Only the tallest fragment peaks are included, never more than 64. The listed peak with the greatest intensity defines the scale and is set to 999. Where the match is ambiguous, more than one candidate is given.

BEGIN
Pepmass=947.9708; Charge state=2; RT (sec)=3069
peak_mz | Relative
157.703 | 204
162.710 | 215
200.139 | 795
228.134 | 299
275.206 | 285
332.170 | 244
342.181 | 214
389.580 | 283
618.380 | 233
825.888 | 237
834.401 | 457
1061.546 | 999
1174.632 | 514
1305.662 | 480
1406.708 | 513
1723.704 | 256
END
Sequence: NINM(ox)TMINNTNTELKK (98%)
PTMs: oxidation on M4
Mass error: -0.9 ppm
Explained intensity: 81%
Bonds covered: 8 of 15
Protein: Oligopeptide ABC transporter (Binding lipoprotein) (BATR1942_03350, A0ABM5LUU7)
Taxon: Bacillus atrophaeus
Neutral mass: 1893.927 Da
Order taken from the database: N1-I2, N8-N11, T12-L14
Ions assigned:
m/z 275.206: y2
m/z 618.380: y5
m/z 1061.546: y9
m/z 1174.632: y10
m/z 1305.662: y11
m/z 1406.708: y12
m/z 228.134: b2
m/z 342.181: b3
m/z 834.401: b7
m/z 825.888: y14-NH3 2+
m/z 200.139: a2

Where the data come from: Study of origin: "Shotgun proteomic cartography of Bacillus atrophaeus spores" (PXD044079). The sample is from Bacillus atrophaeus ATCC 9372. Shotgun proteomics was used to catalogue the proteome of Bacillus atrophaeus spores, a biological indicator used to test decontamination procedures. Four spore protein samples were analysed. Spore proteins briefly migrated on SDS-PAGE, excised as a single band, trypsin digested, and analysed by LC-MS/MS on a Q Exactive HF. Experimental condition: strain: ATCC 9372; material: spores; extract: SDS-PAGE single band, trypsin digest. The proteins were cleaved with trypsin. Mass spectrometer used: Q Exactive HF.